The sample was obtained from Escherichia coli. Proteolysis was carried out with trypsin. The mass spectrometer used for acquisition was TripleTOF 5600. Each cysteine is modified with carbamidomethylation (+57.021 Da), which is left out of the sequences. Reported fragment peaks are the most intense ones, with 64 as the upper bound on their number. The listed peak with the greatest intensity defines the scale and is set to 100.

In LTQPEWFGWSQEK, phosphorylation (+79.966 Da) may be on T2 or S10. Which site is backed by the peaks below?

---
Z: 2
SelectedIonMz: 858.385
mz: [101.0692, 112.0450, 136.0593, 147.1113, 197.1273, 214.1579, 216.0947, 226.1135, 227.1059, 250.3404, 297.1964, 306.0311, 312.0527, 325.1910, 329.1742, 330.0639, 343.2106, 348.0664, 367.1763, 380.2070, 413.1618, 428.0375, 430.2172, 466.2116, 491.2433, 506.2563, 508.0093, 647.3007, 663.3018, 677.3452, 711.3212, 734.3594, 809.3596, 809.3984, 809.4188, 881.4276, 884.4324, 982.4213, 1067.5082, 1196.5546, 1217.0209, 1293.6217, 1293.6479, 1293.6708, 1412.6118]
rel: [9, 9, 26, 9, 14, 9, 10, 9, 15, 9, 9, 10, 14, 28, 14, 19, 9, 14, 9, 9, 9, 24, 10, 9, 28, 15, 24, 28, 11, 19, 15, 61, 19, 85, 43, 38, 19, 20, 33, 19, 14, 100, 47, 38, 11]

So it is T2: LT[Phospho]QPEWFGWSQEK. There is a fit between y6 at 734.3594, y7 at 881.4276 and y10 at 1293.6217 and T2, and none between y6 at 734.3594, y7 at 881.4276 and y10 at 1293.6217 and S10.

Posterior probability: 0.99
Identified fragments: 1293.6217 is y10; 809.3984 is parent-H3PO4^2+; 734.3594 is y6; 881.4276 is y7; 1067.5082 is y8; 325.1910 is b3-H3PO4; 491.2433 is y4; 647.3007 is y10^2+; 982.4213 is b7; 677.3452 is y5; 884.4324 is b7-H3PO4; 1196.5546 is y9; 711.3212 is y11^2+; 197.1273 is b2-H3PO4; 147.1113 is y1